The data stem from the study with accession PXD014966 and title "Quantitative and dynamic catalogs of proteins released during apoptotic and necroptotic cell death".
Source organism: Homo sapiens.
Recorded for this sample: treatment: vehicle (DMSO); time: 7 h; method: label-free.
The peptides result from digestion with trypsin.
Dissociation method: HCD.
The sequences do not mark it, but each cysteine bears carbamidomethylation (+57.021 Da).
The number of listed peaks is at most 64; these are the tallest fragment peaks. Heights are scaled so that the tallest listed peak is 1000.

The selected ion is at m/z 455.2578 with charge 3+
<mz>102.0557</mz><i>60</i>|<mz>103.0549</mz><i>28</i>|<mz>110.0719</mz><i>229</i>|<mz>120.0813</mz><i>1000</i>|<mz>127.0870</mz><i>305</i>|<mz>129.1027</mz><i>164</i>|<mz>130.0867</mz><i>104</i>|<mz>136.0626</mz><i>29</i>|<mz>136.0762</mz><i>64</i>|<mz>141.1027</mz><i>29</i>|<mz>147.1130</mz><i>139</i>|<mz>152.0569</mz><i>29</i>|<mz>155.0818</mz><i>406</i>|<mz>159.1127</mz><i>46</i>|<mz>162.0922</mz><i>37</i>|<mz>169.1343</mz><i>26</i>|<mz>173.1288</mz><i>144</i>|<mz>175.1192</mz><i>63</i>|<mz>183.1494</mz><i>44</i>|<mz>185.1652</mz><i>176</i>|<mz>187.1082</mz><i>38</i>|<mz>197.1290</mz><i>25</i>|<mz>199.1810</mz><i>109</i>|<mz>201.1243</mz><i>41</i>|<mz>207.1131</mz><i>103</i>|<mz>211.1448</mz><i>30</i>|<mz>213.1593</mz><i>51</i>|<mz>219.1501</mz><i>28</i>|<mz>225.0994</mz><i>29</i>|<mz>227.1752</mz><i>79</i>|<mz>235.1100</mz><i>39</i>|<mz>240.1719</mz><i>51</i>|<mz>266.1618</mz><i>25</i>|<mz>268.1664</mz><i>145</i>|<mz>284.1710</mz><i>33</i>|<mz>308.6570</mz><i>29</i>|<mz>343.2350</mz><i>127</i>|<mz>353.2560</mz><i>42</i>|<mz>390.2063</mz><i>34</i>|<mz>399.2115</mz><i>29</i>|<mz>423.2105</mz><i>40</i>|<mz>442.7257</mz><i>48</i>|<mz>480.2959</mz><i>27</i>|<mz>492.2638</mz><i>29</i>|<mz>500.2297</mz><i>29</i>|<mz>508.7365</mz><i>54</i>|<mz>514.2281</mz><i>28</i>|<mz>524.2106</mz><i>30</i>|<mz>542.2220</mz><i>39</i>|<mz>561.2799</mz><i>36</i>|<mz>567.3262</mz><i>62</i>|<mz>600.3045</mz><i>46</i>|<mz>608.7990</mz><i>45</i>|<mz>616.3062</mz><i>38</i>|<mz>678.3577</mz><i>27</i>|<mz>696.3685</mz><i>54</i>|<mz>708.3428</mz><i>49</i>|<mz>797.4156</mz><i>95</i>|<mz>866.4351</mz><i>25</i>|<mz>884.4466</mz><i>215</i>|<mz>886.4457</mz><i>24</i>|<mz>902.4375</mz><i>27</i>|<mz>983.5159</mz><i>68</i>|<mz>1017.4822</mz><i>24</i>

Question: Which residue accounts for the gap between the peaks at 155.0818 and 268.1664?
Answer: Delta = 113.0846; match: leucine or isoleucine (L/I) (residue mass 113.0841).

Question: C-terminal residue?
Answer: It is lysine (K).

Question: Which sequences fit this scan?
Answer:
* GPLLVSTESHPVK	99%

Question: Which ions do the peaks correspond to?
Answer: y1 147.1130 | y3 343.2350 | y4 480.2959 | y5 567.3262 | y6 696.3685 | y7 797.4156 | y7^2 399.2115 | y8 884.4466 | y8^2 442.7257 | y9 983.5159 | y9^2 492.2638 | b2 155.0818 | b3 268.1664 | y1-18 129.1027 | y1-17 130.0867 | y6-18 678.3577 | y7-18^2 390.2063 | y8-18 866.4351 | a2 127.0870 | a3 240.1719 | int. VS-28 159.1127 | int. PV-28 169.1343 | int. PL-28 183.1494 | int. LV-28 185.1652 | int. VS 187.1082 | int. PV 197.1290 | int. LL-28 199.1810 | int. PL 211.1448 | int. LV 213.1593 | int. SH 225.0994 | int. LL 227.1752 | immonium E 102.0557 | immonium H 110.0719

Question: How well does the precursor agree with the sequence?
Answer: We calculate m/z 455.2575, so the error is +0.6 ppm.

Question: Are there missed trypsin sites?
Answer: Missed sites: 0.